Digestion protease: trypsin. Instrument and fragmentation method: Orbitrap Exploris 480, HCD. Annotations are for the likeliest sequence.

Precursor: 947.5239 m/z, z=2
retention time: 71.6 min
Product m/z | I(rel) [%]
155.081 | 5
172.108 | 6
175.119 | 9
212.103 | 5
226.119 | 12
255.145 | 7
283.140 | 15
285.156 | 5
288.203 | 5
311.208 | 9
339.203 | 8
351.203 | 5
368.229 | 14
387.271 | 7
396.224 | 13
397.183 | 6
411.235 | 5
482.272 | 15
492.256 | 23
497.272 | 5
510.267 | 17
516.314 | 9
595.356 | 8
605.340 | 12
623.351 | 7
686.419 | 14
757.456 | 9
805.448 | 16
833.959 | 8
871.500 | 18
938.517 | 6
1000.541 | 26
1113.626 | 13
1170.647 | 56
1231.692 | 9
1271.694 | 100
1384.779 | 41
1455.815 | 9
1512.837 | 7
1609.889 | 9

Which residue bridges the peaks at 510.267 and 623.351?
Delta = 113.084; match: leucine or isoleucine (L/I) (residue mass 113.084).

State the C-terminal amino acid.
R = arginine.

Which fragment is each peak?
1271.69 (y12), 1170.65 (y11), 1384.78 (y13), 1000.54 (y9), 492.26 (b7-H2O), 871.50 (y8), 510.27 (b7), 805.45 (y16(2+)), 482.27 (a7), 283.14 (GPGA internal), 686.42 (y6), 1113.63 (y10), 226.12 (PGA internal), 605.34 (b8-H2O), 516.31 (y4), 757.46 (y7), 1455.82 (y14), 1609.89 (y16), 175.12 (y1), 833.96 (y17(2+)), 595.36 (a8), 339.20 (PGAI internal), 623.35 (b8), 1512.84 (y15), 387.27 (y3), 938.52 (parent-H2O(2+)), 155.08 (GP internal), 497.27 (PGAITG internal), 288.20 (y2), 212.10 (GPG internal), 285.16 (b4)

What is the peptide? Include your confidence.
GGIGPGAITGLENAGIEVLR
Conf.: confident

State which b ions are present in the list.
b4, b7 and b8.

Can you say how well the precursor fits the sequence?
Theoretical m/z = 947.5233, thus error = +0.7 ppm.